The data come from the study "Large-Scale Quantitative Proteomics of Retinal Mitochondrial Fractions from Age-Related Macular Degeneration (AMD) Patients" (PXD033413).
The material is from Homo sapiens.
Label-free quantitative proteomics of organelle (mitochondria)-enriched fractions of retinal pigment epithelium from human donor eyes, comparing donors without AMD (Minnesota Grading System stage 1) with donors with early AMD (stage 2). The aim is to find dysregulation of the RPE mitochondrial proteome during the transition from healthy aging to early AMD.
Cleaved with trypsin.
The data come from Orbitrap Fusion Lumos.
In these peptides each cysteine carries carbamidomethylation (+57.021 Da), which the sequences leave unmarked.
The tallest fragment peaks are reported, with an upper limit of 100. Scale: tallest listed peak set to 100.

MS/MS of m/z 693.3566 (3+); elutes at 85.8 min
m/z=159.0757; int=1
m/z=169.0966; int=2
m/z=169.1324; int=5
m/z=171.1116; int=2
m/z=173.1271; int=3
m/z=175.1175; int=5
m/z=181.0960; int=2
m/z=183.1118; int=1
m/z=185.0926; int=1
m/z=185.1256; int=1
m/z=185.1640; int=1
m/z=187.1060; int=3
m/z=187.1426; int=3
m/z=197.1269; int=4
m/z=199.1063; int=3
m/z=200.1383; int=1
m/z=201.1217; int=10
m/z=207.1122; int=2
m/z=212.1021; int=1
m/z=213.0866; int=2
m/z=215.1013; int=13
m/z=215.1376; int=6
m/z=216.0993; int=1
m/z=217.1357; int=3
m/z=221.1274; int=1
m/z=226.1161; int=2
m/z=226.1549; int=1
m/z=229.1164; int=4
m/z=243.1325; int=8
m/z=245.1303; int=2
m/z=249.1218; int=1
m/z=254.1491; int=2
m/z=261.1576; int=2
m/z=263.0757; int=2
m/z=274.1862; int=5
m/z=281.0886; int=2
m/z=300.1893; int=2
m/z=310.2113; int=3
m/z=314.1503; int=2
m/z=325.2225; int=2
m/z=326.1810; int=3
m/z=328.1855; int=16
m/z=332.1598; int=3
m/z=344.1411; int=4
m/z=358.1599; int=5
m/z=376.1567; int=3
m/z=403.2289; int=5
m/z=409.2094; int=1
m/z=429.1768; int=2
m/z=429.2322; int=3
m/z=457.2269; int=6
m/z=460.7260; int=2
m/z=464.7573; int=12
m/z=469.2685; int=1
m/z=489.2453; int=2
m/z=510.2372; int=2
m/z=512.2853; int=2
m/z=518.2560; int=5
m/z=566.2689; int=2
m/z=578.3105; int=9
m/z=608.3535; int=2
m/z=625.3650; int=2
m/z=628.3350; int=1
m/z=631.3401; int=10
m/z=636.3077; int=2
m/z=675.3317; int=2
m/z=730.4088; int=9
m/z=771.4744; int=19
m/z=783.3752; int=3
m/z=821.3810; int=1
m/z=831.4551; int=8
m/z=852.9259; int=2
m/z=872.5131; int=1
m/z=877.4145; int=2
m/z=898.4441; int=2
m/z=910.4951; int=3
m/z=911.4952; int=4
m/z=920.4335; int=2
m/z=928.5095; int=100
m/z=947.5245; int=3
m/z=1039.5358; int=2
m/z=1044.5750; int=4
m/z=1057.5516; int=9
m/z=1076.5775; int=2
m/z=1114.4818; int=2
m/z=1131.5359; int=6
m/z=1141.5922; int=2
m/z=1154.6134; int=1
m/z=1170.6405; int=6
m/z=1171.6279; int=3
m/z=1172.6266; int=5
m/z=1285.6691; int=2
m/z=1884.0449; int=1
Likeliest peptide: KPVLFSFQPNHFFNNNK
Chance of being right: 90%
Modified residues: none
Calculated mass: 2077.0534 Da
Intensity explained: 9%
Cleavages seen: 9 of 16
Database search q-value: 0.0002
Source protein: Intermembrane lipid transfer protein VPS13A (VPS13A, Q96RL7)
Organism: Homo sapiens
Neutral mass: 2077.048 Da
Order not shown by the fragments: K1-P2, L4-Q8, N16-K17
Fragment assignments: {"y9": 1131.5359, "b9": 1044.5750, "y6": 783.3752, "b8": 947.5245, "y5": 636.3077, "precursor^2": 1039.5358, "b10-17": 1141.5922, "b3": 325.2225, "y7": 920.4335, "y2": 261.1576, "y9^2": 566.2689, "y4": 489.2453, "y14^2": 877.4145, "y7^2": 460.7260, "b2": 226.1549}